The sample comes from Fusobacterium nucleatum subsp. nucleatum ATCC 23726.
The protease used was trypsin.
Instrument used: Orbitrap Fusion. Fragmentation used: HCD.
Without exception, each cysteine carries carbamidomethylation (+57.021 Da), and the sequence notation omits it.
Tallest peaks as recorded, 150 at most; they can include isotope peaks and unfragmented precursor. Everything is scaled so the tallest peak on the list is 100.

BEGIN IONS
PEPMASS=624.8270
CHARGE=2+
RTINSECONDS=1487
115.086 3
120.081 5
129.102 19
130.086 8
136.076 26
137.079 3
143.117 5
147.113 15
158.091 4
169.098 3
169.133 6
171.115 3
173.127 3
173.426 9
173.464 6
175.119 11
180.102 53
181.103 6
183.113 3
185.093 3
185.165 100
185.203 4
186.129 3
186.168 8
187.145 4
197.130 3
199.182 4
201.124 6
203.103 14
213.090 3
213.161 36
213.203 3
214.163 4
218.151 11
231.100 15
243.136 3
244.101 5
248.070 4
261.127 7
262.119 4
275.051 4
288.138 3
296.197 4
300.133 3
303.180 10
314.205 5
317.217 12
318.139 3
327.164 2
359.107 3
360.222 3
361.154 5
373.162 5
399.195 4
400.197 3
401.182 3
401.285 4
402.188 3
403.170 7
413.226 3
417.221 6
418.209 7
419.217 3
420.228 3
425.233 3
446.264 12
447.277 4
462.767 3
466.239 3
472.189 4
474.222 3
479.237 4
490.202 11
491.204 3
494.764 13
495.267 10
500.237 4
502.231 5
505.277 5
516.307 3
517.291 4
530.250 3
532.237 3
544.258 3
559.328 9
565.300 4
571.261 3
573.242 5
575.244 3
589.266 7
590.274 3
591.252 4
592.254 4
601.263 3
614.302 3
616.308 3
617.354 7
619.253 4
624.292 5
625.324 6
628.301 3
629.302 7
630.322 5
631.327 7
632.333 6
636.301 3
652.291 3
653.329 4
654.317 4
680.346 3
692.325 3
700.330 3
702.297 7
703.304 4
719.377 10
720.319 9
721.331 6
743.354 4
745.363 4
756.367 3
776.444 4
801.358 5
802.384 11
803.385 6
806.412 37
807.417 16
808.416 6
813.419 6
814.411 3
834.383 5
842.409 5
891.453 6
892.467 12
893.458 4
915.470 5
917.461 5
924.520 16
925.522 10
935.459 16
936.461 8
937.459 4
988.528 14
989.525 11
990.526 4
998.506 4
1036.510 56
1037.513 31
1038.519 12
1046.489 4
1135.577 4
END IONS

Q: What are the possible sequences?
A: LVTESCLEVAK (confidence 0.99)

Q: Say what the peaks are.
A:
y1-H2O: 129.102
y1-NH3: 130.086
y1: 147.113
a2: 185.165
a2 iso1: 186.168
y2-NH3: 201.124
b2: 213.161
b2 iso1: 214.163
y2: 218.151
b3-H2O: 296.197
b3: 314.205
y3: 317.217
internal SCL: 361.154
b4-H2O: 425.233
y4: 446.264
internal ESCL: 490.202
internal ESCL iso1: 491.204
internal CLEV: 502.231
precursor-NH3^2+: 616.308
y6: 719.377
y7: 806.412
y7 iso1: 807.417
y7 iso2: 808.416
y8-H2O: 917.461
y8: 935.459
y8 iso1: 936.461
y8 iso2: 937.459
y9: 1036.510
y9 iso1: 1037.513
y9 iso2: 1038.519
y10: 1135.577

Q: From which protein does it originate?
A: S-methyl-5-thioribose-1-phosphate isomerase (mtnA, D5RDB1), residues 109 to 119.

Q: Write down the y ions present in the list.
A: y1, y2, y3, y4, y6, y7, y8, y9 and y10.

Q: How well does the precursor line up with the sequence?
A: The calculated m/z equals 624.8288; accordingly, the error equals -3.0 ppm.